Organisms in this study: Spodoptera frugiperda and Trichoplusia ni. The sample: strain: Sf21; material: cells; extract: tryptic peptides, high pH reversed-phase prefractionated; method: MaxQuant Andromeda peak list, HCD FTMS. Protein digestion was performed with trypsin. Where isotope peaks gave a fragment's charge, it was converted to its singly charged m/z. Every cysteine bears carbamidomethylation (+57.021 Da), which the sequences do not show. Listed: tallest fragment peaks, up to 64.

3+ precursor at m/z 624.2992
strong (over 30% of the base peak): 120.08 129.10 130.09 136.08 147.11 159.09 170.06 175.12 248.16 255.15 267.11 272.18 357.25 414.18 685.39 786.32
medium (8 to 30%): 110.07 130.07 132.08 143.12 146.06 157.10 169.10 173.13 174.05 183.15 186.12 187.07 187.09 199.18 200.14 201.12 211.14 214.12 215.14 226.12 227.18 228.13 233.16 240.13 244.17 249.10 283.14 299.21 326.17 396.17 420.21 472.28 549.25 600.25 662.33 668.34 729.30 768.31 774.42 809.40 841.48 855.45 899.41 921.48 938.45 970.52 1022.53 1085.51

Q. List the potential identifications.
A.
1) WLEDNKFEFLEGDTK (prob. 99%)

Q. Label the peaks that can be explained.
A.
  147.11 y1
  248.16 y2
  420.21 y4
  549.25 y5
  662.33 y6
  809.40 y7
  938.45 y8
  1085.51 y9
  129.10 y1-H2O
  130.09 y1-NH3
  272.18 a2
  120.08 Imm-F
  159.09 Imm-W

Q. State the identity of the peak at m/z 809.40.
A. The peak at m/z 809.40 is y7: the last 7 residues (FLEGDTK), charge 1+.

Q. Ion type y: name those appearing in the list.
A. y1, y2, y4, y5, y6, y7, y8 and y9.

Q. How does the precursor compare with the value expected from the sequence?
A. m/z calculated: 624.3001. Resulting error: -1.5 ppm.